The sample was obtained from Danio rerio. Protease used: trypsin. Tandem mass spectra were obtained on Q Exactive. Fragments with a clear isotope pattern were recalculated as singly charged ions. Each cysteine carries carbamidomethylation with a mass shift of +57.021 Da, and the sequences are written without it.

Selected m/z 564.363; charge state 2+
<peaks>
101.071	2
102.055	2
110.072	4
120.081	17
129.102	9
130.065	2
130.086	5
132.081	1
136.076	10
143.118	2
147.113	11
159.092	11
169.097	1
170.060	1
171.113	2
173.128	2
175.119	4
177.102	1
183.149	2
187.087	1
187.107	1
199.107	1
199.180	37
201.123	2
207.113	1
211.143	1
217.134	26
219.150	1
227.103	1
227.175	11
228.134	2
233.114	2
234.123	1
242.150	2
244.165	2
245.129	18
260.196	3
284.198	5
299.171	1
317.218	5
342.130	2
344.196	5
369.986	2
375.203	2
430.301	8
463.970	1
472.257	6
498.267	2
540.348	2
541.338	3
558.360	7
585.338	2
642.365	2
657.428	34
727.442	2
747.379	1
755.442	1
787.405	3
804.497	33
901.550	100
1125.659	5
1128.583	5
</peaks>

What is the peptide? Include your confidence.
LLPFVQLGLK, 99%

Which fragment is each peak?
immonium Q at 101.071, immonium F at 120.081, y1-H2O at 129.102, y1-NH3 at 130.086, int(LG-CO) at 143.118, y1 at 147.113, int(LG) at 171.113, int(LP-CO) at 183.149, a2 at 199.180, int(LP) at 211.143, int(PF-CO) at 217.134, b2 at 227.175, int(VQ) at 228.134, int(QL) at 242.150, int(PF) at 245.129, y2 at 260.196, int(LGL) at 284.198, int(QLG) at 299.171, y3 at 317.218, int(PFV) at 344.196, int(FVQ) at 375.203, y4 at 430.301, int(PFVQ) at 472.257, y5-NH3 at 541.338, y5 at 558.360, int(PFVQL) at 585.338, y6 at 657.428, y7 at 804.497, y8 at 901.550

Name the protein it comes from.
HEAT repeat-containing protein 1 (heatr1, Q7SY48), residues 244 to 253.